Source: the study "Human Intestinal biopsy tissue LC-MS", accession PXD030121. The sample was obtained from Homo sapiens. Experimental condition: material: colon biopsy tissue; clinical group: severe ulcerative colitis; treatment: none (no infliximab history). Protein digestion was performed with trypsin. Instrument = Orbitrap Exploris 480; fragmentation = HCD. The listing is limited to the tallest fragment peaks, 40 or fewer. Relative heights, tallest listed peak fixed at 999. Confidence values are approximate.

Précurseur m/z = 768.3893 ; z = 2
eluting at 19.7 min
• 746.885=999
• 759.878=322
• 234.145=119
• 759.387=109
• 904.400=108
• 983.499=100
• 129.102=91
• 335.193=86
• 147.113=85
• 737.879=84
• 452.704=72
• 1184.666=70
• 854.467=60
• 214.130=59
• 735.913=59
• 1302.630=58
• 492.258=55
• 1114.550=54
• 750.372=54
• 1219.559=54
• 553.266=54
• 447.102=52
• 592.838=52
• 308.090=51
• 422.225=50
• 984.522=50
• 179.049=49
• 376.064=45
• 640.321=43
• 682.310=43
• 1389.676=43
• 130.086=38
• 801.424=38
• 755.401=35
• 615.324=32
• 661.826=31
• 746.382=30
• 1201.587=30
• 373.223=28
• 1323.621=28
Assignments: {"y1 +K": 147.11, "y2 +S": 234.15, "y3 +T": 335.19, "y4 +S": 422.23, "y5 +M": 553.27, "y6 +E": 682.31, "y11^2": 661.83, "b2 +GR": 214.13, "b6": 755.40, "b7 +V": 854.47, "b8^2 +E": 492.26, "b9 +M": 1114.55, "b10 +S": 1201.59, "b11 +T": 1302.63, "y1-H2O": 129.10, "y1-NH3": 130.09, "prec-H2O^2": 759.39, "prec-NH3^2": 759.88}
Ranked matches:
- GRPC(cam)K(carb)IVEMSTSK (prob. 85%)
PTMs: carbamidomethylation on C4 and carbamylation on K5 | Chemical formula: C62H110N20O21S2 | Theoretical neutral mass: 1534.7596 Da | Precursor error: +2.9 ppm | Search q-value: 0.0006